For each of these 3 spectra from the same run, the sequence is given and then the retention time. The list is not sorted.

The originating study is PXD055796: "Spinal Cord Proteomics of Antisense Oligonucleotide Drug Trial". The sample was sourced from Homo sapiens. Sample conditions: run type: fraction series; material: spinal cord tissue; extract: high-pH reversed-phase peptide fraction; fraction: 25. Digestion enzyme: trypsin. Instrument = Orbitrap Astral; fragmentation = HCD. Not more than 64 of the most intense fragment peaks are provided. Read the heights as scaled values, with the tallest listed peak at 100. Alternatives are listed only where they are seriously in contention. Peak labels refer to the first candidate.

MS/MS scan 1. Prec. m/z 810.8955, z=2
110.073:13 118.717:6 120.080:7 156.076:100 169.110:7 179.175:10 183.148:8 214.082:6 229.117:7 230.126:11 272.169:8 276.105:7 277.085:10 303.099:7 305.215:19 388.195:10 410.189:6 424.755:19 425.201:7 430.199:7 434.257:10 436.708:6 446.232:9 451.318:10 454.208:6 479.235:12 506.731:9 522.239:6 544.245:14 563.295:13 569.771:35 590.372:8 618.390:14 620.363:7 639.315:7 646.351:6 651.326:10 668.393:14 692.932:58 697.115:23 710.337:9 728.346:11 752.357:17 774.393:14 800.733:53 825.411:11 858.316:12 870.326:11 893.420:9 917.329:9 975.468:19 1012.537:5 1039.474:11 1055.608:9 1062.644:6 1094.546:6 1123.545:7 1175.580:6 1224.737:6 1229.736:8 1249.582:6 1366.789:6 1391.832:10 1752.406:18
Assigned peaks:
y1 156.076
b1 434.257
b2 563.295
b3 710.337
b6 1039.474
y10-64 1123.545
b4-64 774.393
b6-64 975.468
b8-18 1249.582
Imm-H 110.073
tag ion 305.215
Call: (tmtpro)-EEM(ox)QSNVEVVH (very strong, 99%)
tR = 2.0 min

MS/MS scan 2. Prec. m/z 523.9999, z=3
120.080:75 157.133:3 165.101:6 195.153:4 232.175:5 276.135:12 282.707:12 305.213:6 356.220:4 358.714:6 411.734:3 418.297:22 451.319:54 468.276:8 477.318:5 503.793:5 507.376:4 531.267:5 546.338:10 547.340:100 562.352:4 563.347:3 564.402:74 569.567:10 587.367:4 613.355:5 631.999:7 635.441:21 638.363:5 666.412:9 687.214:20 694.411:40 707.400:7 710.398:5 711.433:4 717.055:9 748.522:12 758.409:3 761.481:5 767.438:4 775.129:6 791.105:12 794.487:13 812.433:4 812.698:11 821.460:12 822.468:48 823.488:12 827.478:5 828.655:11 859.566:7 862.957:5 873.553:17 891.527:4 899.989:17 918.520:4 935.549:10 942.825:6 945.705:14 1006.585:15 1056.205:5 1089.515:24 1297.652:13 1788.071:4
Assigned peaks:
y1 451.319
y2 564.402
y2^2+ 282.707
y3 635.441
y4 748.522
b1 418.297
b2 547.340
b3 694.411
b4 822.468
b5 935.549
b6 1006.585
b5-17 918.520
a3 666.412
internal-FQ 276.135
Imm-F 120.080
tag ion 305.213
Call: (tmtpro)-LEFQLALK(tmtpro) (very strong, 99%)
tR = 12.3 min

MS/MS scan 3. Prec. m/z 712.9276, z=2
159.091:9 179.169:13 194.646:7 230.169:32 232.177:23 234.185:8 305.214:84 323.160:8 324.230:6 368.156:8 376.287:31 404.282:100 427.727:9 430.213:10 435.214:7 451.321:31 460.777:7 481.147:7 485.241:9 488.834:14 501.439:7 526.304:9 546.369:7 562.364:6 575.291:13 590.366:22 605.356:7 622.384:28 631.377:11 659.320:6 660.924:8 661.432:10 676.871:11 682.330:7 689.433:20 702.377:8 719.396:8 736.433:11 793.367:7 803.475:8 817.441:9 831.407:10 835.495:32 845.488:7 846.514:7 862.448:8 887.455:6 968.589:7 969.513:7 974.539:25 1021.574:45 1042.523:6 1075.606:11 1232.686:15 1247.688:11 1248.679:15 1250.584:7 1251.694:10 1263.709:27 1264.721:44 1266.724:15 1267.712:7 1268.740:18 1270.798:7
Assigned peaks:
y1 451.321
y3 622.384
y4 736.433
y5 835.495
y6 1021.574
b1 404.282
b2 590.366
b3 689.433
b4 803.475
b6 974.539
y3-17 605.356
y4-17 719.396
a1 376.287
a2 562.364
a3 661.432
Imm-W 159.091
tag ion 305.214
Call: (tmtpro)-VWVNGNK(tmtpro) (strong, 95%)
tR = 4.8 min